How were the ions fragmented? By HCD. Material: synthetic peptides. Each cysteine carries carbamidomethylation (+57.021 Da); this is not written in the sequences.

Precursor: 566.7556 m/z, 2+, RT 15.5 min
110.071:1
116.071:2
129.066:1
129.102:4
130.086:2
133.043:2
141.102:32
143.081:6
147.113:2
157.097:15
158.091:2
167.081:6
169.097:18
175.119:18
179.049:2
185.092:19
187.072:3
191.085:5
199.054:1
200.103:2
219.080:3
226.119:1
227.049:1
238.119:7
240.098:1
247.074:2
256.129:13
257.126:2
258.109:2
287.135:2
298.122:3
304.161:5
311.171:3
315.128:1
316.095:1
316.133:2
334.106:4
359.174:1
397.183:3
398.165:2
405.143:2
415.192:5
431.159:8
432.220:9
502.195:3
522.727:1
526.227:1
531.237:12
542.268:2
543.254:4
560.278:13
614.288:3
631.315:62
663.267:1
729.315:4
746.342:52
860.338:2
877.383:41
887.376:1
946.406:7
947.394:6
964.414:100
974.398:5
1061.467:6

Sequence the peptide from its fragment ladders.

The uncharged mass of the precursor at m/z 566.7556 (2+) is 1131.497 Da.

y series, read from the C-terminus, starting from water plus a proton (19.018):
y1 175.119: +156.101 = R
y2 304.161: +129.042 = E
y3 432.220: +128.059 = Q
y4 560.278: +128.058 = Q
y5 631.315: +71.037 = A
y6 746.342: +115.027 = D
y7 877.383: +131.041 = M
y8 964.414: +87.031 = S
y9 1061.467: +97.053 = P
From: last y ion; to: whole peptide (MH+); difference: 71.04 = A

b-ion series, N-terminus onward, starting at 1.007 (a proton):
b2 169.097: +168.090 = possibly A + P
b3 256.129: +87.032 = S
b5 502.195: +246.066 = possibly D + M

The sequence assigned to this spectrum is APSMDAQQER, and its computed mass is 1131.498 Da.

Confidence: 99%
Explained peaks: {"141.102": "a2", "157.097": "int(PS-CO)", "158.091": "y1-NH3", "167.081": "int(PS-H2O)", "169.097": "b2", "175.119": "y1", "185.092": "int(PS)", "187.072": "int(DA)", "191.085": "int(SM-CO)", "200.103": "int(AQ)", "219.080": "int(SM)", "238.119": "b3-H2O", "240.098": "int(QE-H2O)", "247.074": "int(MD)", "256.129": "b3", "257.126": "int(QQ)", "258.109": "int(QE)", "287.135": "y2-NH3", "298.122": "int(PSM-H2O)", "304.161": "y2", "315.128": "int(DAQ)", "316.095": "int(SMD-H2O)", "316.133": "int(PSM)", "334.106": "int(SMD)", "405.143": "int(SMDA)", "415.192": "y3-NH3", "431.159": "int(PSMD)", "432.220": "y3", "502.195": "b5", "522.727": "y9-NH3++", "531.237": "y9++", "542.268": "y4-H2O", "543.254": "y4-NH3", "560.278": "y4", "614.288": "y5-NH3", "631.315": "y5", "729.315": "y6-NH3", "746.342": "y6", "877.383": "y7", "946.406": "y8-H2O", "947.394": "y8-NH3", "964.414": "y8", "1061.467": "y9"}